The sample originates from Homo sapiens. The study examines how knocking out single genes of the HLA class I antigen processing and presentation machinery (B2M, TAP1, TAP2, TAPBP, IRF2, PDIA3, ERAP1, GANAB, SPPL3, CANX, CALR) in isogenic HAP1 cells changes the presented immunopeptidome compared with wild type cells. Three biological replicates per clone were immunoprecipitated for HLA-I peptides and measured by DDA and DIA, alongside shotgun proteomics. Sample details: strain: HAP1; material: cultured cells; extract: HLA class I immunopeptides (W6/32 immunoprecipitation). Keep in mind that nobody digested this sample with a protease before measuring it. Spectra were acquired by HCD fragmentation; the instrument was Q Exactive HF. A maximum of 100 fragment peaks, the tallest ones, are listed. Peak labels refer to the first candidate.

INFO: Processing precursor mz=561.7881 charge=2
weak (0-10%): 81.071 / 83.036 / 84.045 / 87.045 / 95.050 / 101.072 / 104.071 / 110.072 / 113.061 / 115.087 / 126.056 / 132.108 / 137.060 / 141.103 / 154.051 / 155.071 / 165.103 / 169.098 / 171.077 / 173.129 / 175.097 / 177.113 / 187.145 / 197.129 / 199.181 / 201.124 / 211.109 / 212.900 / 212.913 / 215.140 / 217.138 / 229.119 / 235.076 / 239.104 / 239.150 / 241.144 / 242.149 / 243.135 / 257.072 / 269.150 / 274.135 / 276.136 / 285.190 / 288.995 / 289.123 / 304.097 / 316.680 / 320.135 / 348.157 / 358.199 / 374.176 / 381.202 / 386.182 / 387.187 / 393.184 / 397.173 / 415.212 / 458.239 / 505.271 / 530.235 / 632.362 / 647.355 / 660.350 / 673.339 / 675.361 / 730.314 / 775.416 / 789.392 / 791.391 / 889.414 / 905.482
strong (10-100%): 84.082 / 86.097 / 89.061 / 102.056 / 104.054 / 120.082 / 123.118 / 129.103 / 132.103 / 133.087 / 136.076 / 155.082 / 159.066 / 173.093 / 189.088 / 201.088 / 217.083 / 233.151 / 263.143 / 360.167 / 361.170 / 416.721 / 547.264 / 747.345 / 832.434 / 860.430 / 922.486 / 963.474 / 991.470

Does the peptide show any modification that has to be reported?
No, there is none to report.

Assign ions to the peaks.
132.103 y1
263.143 y2
647.355 y5
775.416 y6
922.486 y7
201.088 b2
348.157 b3
747.345 b6
374.176 b6^2
860.430 b7
991.470 b8
730.314 b6-17
173.093 a2
832.434 a7
963.474 a8
201.124 int DI-28
229.119 int DI
276.136 int FQ
547.264 int FQRD
84.045 immonium E-18
86.097 immonium L/I
101.072 immonium Q
102.056 immonium E
104.054 immonium M
120.082 immonium F

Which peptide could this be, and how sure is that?
AEFQRDIML
Estimated probability: 99%

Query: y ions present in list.
y1, y2, y5, y6 and y7.

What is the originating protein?
Bromodomain-containing protein 8 (BRD8, Q9H0E9), residues 770 to 778.

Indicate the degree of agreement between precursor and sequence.
Theory gives m/z 561.7842; the error is then +6.9 ppm.

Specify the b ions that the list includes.
b2, b3, b6, b7 and b8.